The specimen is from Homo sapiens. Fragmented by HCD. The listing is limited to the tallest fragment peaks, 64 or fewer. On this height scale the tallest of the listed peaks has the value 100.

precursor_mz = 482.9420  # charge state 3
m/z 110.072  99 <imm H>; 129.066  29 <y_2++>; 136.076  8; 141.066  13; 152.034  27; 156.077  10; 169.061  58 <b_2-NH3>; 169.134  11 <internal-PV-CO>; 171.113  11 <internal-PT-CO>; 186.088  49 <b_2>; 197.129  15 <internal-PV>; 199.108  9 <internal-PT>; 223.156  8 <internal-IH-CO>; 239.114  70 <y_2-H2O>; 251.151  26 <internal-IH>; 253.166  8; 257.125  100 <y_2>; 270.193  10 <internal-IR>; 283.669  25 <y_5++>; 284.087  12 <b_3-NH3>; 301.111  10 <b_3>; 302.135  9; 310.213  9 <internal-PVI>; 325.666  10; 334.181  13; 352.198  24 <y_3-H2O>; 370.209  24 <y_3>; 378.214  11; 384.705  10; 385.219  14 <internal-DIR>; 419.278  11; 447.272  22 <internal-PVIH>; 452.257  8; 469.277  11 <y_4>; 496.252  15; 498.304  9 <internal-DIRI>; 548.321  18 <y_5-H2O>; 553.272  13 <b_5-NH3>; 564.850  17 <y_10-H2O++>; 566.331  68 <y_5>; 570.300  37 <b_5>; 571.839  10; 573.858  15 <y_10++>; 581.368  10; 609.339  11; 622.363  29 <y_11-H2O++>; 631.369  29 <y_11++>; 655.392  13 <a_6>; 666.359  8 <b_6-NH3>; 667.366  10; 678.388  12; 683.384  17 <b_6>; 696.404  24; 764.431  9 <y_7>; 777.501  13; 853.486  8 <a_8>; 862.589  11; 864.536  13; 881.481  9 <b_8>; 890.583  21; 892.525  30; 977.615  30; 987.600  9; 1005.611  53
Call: GQDIRIPTPVIHT [0.99]
Modifications: none
Chemical formula: C64H107N19O19
Theoretical neutral mass: 1445.7991 Da
Error: +3.5 ppm
Bonds covered: 8 of 12
Source protein: Creatine kinase U-type, mitochondrial (CKMT1A, P12532)
Location: 403-415
Taxon: Homo sapiens
Stretches of unproven order: G1-Q2, I4-R5, P7-T8, H12-T13